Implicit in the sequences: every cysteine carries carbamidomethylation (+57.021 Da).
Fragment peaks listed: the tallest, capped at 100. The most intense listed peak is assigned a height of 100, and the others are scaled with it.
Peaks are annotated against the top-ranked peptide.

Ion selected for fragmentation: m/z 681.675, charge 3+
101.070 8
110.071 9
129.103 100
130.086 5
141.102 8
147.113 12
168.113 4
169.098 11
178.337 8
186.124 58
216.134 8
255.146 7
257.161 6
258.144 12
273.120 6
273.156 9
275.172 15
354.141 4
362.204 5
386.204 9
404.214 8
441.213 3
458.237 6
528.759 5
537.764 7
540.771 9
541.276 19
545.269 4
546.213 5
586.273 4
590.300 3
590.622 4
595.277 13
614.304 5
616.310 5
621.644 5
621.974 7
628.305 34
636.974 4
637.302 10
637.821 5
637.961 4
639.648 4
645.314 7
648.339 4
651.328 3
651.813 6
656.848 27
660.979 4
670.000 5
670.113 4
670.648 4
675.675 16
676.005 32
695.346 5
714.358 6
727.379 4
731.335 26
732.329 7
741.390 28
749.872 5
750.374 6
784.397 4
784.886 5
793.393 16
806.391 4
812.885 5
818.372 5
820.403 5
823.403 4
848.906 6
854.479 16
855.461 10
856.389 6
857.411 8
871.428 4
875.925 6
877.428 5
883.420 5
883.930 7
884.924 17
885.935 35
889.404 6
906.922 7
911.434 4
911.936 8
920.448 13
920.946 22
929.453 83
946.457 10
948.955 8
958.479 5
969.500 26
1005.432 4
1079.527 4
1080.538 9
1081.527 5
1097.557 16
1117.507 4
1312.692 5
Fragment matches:
ion	m/z
y1	147.113
y2	275.172
y3	404.214
y4	541.276
y5	628.305
y6	741.390
y7	854.479
y8	969.500
y9	1097.557
y11	1312.692
y11++	656.848
y12++	714.358
y13++	749.872
y14++	793.393
y16++	885.935
y17++	929.453
b2	186.124
b3	273.156
b5	458.237
b6	545.269
b7	616.310
b8	731.335
b9	818.372
b10	946.457
b11++	537.764
b12++	595.277
b13++	651.813
b16++	820.403
b17++	884.924
b18++	948.955
y1-H2O	129.103
y1-NH3	130.086
y2-H2O	257.161
y2-NH3	258.144
y3-H2O	386.204
y9-NH3	1080.538
y9-NH3++	540.771
y11-NH3++	648.339
y14-H2O++	784.397
y14-NH3++	784.886
y15-NH3++	848.906
y16-NH3++	877.428
y17-H2O++	920.448
y17-NH3++	920.946
b2-H2O	168.113
b2-NH3	169.098
b3-H2O	255.146
b5-NH3	441.213
b11-H2O++	528.759
b12-H2O++	586.273
b17-H2O++	875.925
prec-H2O+++	675.675
prec-NH3+++	676.005
int. KS	216.134
int. SGQ	273.120
int. SHE	354.141
Q immonium	101.070
H immonium	110.071
y13++ isotope	750.374
Likeliest peptide: GKSGQSADSKQDLLSHEQK (99%)
Share of listed intensity explained: 80% | Bonds covered: 16 of 18

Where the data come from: Species of origin: Homo sapiens. Proteolysis: trypsin. The instrument in this experiment was Orbitrap Fusion Lumos.